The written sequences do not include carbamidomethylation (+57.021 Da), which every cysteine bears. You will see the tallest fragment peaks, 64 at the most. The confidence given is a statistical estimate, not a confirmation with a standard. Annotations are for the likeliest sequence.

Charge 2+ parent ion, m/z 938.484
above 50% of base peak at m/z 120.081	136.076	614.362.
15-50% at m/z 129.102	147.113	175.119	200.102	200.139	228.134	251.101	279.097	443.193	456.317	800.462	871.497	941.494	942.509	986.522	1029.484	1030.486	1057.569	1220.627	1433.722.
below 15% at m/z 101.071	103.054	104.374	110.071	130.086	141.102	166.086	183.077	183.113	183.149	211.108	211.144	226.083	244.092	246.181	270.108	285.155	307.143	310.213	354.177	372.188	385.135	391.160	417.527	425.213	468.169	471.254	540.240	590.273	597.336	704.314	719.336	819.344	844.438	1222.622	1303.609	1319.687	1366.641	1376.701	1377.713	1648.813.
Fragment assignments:
101.071 → imm. Q
136.076 → imm. Y
175.119 → y1
183.149 → PL-CO internal
200.139 → a2
211.108 → b2-NH3
211.144 → PL internal
228.134 → b2
285.155 → b3
310.213 → VPL internal
354.177 → b4-H2O
372.188 → b4
425.213 → b5-H2O
540.240 → b7-NH3
597.336 → y5-NH3
614.362 → y5
800.462 → y7
871.497 → y8
986.522 → y9
1057.569 → y10
1220.627 → y11
1319.687 → y12
1376.701 → y13
1377.713 → y13 M+1
1433.722 → y14
1648.813 → y17
Leading candidate: NLGSAGGVYADASVPLTQR
Conf.: secure
Alternative assignments: nothing close
Mods: none | Molecular formula: C80H130N24O28 | Theoretical neutral mass: 1874.9486 Da | Matched intensity: 45% | Organism: Bordetella bronchiseptica | Precursor neutral mass: 1874.953 Da | Stretches of unproven order: N1-L2, S13-V14, P15-Q18

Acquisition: Sampled organism(s): Bordetella bronchiseptica. Proteins were digested with trypsin. The peptides were measured on Q Exactive.